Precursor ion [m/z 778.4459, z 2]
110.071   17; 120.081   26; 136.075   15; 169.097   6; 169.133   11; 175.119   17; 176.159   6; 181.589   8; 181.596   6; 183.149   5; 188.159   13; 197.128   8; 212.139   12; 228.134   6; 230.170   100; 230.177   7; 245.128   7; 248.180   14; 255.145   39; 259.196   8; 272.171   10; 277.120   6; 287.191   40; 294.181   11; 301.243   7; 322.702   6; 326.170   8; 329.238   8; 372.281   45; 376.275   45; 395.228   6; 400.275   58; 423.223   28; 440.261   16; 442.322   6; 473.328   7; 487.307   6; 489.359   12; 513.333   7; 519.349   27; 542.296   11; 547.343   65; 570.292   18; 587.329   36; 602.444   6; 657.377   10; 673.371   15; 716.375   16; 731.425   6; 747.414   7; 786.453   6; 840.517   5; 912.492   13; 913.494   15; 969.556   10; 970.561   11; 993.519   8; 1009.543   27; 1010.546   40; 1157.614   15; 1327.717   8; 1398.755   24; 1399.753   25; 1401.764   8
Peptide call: [TMT6plex]-GLFPPVEFPAPR
Certainty: confident
Modified residues: a TMT 6/10/11-plex tag on the N-terminus | Molecular formula: C73[13C]4H115N16[15N]O17 | Monoisotopic mass: 1554.8761 Da | Intensity explained: 61% | Bonds covered: 9 of 11 | Cleavage: one end was not made by the enzyme | Residues the ladder does not order: P5-V6, P9-A10
Fragment matches:
imm. F: 120.081
internal-PA: 169.097
internal-PV-CO: 169.133
y1: 175.119
internal-PV: 197.128
tag ion: 230.170
internal-FP: 245.128
y2-NH3: 255.145
a1: 259.196
y2: 272.171
internal-EF: 277.120
b1: 287.191
internal-PPV: 294.181
internal-PVE: 326.170
a2: 372.281
b2: 400.275
internal-PPVE: 423.223
y4: 440.261
a3: 519.349
b3: 547.343
internal-PPVEF: 570.292
y5: 587.329
y6: 716.375
b6: 840.517
y8: 912.492
b7: 969.556
b7 isotope: 970.561
y9: 1009.543

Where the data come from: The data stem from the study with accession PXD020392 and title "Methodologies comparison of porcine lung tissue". The sample is from Sus scrofa domesticus. The sample: material: lung tissue; tmt mix: control and hydrogen sulfide inhalation lung samples; fraction: fraction 4. Digestion protease: trypsin. How were the spectra acquired? On Orbitrap Fusion Lumos, using HCD.